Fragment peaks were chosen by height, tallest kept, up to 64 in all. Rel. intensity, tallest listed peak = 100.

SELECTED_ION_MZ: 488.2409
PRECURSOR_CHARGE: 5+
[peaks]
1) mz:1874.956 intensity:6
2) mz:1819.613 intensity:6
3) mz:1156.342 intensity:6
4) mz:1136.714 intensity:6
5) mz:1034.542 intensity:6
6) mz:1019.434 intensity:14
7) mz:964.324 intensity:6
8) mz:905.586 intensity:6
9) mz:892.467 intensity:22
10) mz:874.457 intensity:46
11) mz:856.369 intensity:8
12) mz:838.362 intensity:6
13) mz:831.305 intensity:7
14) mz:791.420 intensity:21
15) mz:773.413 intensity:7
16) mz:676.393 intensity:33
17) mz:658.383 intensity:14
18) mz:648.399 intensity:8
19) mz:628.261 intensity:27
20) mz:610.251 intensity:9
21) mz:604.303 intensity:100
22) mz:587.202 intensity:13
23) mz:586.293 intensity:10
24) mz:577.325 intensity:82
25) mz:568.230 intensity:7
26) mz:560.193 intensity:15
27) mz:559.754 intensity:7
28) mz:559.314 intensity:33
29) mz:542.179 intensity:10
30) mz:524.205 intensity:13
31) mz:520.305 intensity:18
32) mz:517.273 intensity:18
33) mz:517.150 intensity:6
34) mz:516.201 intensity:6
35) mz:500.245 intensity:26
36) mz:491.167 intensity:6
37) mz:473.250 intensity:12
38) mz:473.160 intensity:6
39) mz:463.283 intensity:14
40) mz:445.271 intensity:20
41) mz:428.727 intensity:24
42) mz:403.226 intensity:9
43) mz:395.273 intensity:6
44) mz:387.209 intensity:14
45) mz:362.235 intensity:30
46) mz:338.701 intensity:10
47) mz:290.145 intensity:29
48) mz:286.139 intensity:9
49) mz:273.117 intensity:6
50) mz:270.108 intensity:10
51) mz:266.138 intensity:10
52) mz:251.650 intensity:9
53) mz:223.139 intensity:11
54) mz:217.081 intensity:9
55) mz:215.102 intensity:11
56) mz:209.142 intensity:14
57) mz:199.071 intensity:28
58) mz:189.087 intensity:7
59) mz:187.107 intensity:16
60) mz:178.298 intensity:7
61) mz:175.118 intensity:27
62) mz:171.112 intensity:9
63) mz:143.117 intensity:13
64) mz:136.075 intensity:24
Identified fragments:
136.08,imm. Y
143.12,int. AV-CO
171.11,int. AV
175.12,y1
187.11,int. VD-CO
189.09,int. DT-CO
199.07,int. DT-H2O
215.10,int. VD
217.08,int. DT
273.12,y2-NH3
286.14,int. VAD
290.15,y2
362.24,b1
403.23,y3
445.27,b2-H2O
463.28,b2
500.25,y4-NH3
517.15,int. DVYD(+23.96)
517.27,y4
520.31,b3
559.31,b4-H2O
559.75,y9^2
577.33,b4
586.29,y5-H2O
604.30,y5
648.40,a5
658.38,b5-H2O
676.39,b5
773.41,b6-H2O
791.42,b6
838.36,y7-H2O
856.37,y7
874.46,b7-H2O
892.47,b7
1019.43,y8
1034.54,b9
Proposed peptide: (+304.21)-GTGGVDTAAVADVYDISNIDR and an aluminium ion in place of three protons (+23.958 Da), position not fixed by the fragments
How sure: probable
Taxon: Mus musculus

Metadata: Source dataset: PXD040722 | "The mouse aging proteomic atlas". Source species: Mus musculus. Experimental condition: strain: C57BL/6J; genotype: wild type; mixed in run: ages 6, 15, 24 and 30 months. Digestion enzyme: trypsin. Acquisition instrument: Orbitrap Fusion Lumos.